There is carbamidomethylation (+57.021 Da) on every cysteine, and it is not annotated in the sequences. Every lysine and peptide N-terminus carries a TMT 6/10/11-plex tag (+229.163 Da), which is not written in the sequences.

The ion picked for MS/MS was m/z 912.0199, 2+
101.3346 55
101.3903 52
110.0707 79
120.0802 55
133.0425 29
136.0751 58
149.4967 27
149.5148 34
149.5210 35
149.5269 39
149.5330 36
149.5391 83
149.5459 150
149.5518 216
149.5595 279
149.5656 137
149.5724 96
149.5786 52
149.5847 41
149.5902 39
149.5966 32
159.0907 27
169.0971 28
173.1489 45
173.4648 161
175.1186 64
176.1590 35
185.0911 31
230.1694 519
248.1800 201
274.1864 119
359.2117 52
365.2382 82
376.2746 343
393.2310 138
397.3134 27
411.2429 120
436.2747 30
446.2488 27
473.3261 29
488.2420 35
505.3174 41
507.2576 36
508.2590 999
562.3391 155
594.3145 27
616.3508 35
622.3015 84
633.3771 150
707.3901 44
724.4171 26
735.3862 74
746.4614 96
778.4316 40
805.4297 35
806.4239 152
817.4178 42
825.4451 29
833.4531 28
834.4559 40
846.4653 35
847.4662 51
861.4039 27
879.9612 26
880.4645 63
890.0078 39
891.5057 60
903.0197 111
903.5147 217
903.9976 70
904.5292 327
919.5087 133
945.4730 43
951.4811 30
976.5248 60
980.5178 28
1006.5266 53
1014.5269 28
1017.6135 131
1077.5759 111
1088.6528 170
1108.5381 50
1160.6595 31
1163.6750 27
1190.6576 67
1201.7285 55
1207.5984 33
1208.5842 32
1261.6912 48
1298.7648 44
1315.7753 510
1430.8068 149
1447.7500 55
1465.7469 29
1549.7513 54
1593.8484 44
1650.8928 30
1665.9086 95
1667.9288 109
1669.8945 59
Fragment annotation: 376.27 -> y1, 505.32 -> y2, 562.34 -> y3, 633.38 -> y4, 746.46 -> y5, 904.53 -> y7, 1017.61 -> y8, 1088.65 -> y9, 1201.73 -> y10, 1315.78 -> y11, 1430.81 -> y12, 393.23 -> b1, 508.26 -> b2, 622.30 -> b3, 735.39 -> b4, 806.42 -> b5, 919.51 -> b6, 976.52 -> b7, 1077.58 -> b8, 1190.66 -> b9, 1261.69 -> b10, 1447.75 -> b12, 616.35 -> y4-NH3, 707.39 -> y12-NH3^2, 365.24 -> a1, 778.43 -> a5, 903.02 -> precursor-H2O^2, 136.08 -> immonium Y, 230.17 -> intact tag, 903.51 -> precursor-H2O^2 13C
ID: YN[Deamidated]NLAIGTIAGEK
Certainty: 0.99
Modifications: deamidation on N2 | Formula: C76[13C]8H137N17[15N]2O25 | Cleavages seen: 12 of 12 | Order taken from the database: none

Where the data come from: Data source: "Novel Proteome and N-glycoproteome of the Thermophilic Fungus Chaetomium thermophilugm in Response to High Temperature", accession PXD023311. The sample was sourced from Thermochaetoides thermophila. The sample: strain: CGMCC 3.17990; material: mycelium; medium: CCM medium; time: 3 days growth; temperature: 30, 50 and 55 °C mixed in one TMT set; fraction: 2. Digestion: trypsin. The spectra come from Q Exactive Plus, and fragmentation was by HCD.